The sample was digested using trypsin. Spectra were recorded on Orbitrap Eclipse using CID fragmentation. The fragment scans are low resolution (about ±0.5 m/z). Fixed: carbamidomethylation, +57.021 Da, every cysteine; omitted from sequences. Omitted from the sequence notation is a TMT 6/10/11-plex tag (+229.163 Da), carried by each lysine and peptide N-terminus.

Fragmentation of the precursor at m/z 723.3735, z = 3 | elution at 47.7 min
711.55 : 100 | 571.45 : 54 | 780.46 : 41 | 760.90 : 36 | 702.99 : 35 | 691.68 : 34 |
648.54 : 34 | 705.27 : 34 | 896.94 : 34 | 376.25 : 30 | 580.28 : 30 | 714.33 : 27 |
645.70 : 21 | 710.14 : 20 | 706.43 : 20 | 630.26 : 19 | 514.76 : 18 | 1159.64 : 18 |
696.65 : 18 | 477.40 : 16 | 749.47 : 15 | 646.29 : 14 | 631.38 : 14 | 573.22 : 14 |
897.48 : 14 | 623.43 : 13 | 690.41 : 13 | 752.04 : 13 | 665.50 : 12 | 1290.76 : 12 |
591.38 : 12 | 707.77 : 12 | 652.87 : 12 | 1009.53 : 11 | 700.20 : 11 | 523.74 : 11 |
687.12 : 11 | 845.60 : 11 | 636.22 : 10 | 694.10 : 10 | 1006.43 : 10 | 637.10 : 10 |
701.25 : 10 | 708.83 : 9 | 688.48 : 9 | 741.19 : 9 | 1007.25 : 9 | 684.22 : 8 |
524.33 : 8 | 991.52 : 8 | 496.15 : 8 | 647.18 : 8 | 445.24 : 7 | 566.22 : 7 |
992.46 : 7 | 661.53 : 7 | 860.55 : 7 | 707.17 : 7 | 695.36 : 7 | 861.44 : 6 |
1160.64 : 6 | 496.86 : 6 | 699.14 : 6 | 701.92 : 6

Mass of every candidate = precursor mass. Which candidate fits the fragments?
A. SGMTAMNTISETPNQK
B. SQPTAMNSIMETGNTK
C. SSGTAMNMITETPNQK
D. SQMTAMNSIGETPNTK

B, sequence SQPTAMNSIMETGNTK.

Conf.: high
Explained peaks:
376.25,y1
477.40,y2
591.38,y3
648.54,y4
749.47,y5
1009.53,y7
445.24,b2
714.33,b5
845.60,b6
523.74,b8^2+
1159.64,b9
580.28,b9^2+
1290.76,b10
646.29,b10^2+
760.90,b12^2+
896.94,b15^2+
860.55,y6-H2O
991.52,y7-H2O
514.76,b8-H2O^2+
571.45,b9-H2O^2+
752.04,b12-H2O^2+
780.46,b13-H2O^2+
1160.64,b9 13C